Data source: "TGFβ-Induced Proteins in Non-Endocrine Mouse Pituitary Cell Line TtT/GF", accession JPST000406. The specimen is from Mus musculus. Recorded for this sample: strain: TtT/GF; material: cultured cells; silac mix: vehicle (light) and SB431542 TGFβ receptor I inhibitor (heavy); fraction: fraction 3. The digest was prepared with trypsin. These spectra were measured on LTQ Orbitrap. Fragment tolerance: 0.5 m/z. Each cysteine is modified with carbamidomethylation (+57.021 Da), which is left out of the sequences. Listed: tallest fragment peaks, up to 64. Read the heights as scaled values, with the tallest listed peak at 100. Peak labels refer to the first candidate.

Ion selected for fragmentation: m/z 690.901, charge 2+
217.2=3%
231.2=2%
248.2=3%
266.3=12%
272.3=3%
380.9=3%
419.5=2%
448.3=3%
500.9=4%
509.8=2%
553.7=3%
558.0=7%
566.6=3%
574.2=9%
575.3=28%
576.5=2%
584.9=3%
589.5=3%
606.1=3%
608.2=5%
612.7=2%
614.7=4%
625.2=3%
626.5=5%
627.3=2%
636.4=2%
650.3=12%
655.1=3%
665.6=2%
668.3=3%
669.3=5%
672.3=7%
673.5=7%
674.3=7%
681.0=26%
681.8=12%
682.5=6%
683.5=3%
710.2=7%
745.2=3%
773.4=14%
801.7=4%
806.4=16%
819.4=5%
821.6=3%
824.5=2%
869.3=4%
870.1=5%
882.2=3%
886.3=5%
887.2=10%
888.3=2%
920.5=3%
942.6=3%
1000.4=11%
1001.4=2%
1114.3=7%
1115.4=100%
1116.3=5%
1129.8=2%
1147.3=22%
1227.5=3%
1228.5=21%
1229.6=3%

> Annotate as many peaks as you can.
y2 +LK[Label:13C(6)] (266.3), y3 +D (380.9), y5 +NL (608.2), y7 +VV (806.4), y10 +PED (1147.3), y10(2+) (574.2), b5 (575.3), b6 +V (674.3), b7 +V (773.4), b8 +N (887.2), b9 +L (1000.4), b10 +D (1115.4), b11 +L (1228.5), b5-NH3 (558.0), b8-H2O (869.3), b8 13C (888.3), b9 13C (1001.4), b10 13C (1116.3), b11 13C (1229.6)

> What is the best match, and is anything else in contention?
* AR[Label:13C(6)]PEDVVNLDLK[Label:13C(6)], 0.99

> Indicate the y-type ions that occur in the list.
y2, y3, y5, y7 and y10.

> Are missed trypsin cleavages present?
No missed sites.

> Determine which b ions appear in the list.
b5, b6, b7, b8, b9, b10 and b11.

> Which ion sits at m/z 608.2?
What appears at m/z 608.2 is y5, namely the last 5 residues (NLDLK), charge 1+.